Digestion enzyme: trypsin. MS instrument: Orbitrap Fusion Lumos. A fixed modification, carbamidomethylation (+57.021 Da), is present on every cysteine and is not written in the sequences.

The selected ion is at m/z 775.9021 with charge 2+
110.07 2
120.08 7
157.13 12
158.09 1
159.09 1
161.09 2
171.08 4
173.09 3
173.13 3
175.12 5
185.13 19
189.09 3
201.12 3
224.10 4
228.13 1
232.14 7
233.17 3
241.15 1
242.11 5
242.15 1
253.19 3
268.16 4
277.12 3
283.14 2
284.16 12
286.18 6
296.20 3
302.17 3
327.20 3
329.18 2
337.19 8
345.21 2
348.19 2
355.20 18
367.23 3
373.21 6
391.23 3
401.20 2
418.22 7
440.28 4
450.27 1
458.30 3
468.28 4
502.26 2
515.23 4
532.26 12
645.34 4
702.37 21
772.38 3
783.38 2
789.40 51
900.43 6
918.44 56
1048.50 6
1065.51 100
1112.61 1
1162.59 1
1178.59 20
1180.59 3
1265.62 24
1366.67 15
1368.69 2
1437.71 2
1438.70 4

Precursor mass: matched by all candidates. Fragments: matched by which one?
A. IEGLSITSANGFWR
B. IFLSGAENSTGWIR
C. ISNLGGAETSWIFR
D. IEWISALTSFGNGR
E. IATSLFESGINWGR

E

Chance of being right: 99%
Fragment matches: y9+ (1065.51); y8+ (918.44); y7+ (789.40); y11+ (1265.62); y6+ (702.37); y10+ (1178.59); b2+ (185.13); b4-H2O+ (355.20); y12+ (1366.67); y4+ (532.26); a2+ (157.13); TSL-H2O internal (284.16); y3+ (418.22); y2+ (232.14); Imm-F (120.08); b4+ (373.21); b3+ (286.18); y8-H2O+ (900.43); y1+ (175.12); y5+ (645.34); y4-NH3+ (515.23); b3-H2O+ (268.16); TS-H2O internal (171.08); b5-H2O+ (468.28); FE internal (277.12); TS internal (189.09); AT internal (173.09); SL-CO internal (173.13); TSL internal (302.17); y7-NH3+ (772.38); SL internal (201.12); a4+ (345.21); y13+ (1437.71); TS-CO internal (161.09); y3-NH3+ (401.20); SLF internal (348.19); Imm-W (159.09); IN internal (228.13); y1-NH3+ (158.09)